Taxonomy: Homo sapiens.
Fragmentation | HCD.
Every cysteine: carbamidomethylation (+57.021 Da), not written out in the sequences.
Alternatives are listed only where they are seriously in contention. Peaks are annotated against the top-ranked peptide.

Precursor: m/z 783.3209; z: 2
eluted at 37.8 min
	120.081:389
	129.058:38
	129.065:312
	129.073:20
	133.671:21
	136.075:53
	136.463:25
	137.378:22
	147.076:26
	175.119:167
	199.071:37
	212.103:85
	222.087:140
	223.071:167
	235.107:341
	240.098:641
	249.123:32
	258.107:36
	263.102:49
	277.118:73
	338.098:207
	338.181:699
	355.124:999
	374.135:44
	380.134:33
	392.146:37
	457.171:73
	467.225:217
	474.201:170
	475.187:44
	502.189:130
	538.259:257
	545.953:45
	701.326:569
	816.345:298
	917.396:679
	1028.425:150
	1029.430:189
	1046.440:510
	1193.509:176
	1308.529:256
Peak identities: immonium F 120.081; immonium Y 136.075; y1 175.119; int YA 235.107; b2-H2O 240.098; int FE-CO 249.123; b2 258.107; int DF 263.102; int FE 277.118; y2 338.181; b3-H2O 355.124; int DFE-H2O 374.135; int DFE 392.146; y3 467.225; b4-H2O 502.189; y4 538.259; y5 701.326; y6 816.345; y7 917.396; y8-H2O 1028.425; y8-H2O 13C 1029.430; y8 1046.440; y9 1193.509; y10 1308.529
What it could be:
- EQDFETDYAEYR | 0.99
Molecular formula: C68H92N16O27; Monoisotopic mass: 1564.6318 Da; Precursor error: -2.9 ppm; Explained intensity: 83%; Bond coverage: 10 of 11; Source protein: RNA polymerase II elongation factor ELL3 (ELL3, Q9HB65); Residues the ladder does not order: E1-Q2